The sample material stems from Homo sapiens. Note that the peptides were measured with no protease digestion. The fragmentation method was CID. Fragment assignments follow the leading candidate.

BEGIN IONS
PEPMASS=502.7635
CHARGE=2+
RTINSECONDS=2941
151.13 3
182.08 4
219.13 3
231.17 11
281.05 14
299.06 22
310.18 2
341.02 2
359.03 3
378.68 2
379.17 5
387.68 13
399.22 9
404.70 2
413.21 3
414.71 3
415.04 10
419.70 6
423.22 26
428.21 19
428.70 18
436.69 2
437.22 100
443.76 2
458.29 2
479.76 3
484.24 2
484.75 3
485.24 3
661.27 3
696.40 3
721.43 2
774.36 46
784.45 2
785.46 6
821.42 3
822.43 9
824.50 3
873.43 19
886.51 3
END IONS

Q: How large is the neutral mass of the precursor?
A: 1003.512 Da. Working: subtract the proton mass 1.00728 from the m/z, then multiply by 2.

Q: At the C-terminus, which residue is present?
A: L/I (leucine or isoleucine).

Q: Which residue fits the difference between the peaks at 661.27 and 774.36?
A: That is a gap of 113.09, so it matches leucine or isoleucine (L/I) (residue mass 113.08).

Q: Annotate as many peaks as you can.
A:
mz,ion
231.17,y2 +VL
661.27,b6
774.36,b7 +I
387.68,b7++
873.43,b8 +V
437.22,b8++
378.68,b7-H2O++
379.17,b7-NH3++
428.21,b8-H2O++
428.70,b8-NH3++

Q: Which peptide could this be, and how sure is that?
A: {"SRDGMNIVL": "high, 99%"}

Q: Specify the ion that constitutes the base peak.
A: The ion b8++ gives the peak at m/z 437.22; it corresponds to the first 8 residues (SRDGMNIV), charge 2+.

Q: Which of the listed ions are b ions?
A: b6, b7 and b8.